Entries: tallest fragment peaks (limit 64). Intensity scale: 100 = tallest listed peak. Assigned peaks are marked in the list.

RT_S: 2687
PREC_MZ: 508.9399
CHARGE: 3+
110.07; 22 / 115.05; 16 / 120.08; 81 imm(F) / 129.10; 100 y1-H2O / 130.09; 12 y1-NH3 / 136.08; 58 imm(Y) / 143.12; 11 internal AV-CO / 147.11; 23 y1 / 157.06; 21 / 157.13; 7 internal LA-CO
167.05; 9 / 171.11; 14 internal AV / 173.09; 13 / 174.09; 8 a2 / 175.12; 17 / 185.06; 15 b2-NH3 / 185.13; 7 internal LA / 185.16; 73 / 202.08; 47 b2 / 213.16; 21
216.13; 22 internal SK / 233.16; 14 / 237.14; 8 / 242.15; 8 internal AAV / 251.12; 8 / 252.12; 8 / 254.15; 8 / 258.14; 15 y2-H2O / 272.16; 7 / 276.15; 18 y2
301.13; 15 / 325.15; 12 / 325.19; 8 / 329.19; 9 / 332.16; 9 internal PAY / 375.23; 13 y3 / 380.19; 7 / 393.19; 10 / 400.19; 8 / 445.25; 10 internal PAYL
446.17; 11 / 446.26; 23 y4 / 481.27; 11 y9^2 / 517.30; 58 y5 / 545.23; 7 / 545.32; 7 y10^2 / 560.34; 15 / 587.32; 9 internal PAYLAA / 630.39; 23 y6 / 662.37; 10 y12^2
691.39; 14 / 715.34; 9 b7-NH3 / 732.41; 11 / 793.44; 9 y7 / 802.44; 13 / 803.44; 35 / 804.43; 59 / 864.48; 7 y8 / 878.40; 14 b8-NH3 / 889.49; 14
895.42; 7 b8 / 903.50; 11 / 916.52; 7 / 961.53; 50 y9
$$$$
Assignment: SNFSKPAYLAAVEK
Confidence: 0.99
Could also be: nothing close
PTMs: none
Precursor error: -0.3 ppm
From protein: Anthranilate synthase component 1 (trpE, A1B3Y0)
Location: 224-237
Organism: Paracoccus denitrificans
Precursor neutral mass: 1523.798 Da

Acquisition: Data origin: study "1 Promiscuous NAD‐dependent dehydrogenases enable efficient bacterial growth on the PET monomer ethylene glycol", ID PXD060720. Taxonomy: Paracoccus denitrificans SD1. Conditions of this sample: material: cells. Protease used: trypsin. How were the spectra acquired? On Orbitrap Exploris 480, using HCD.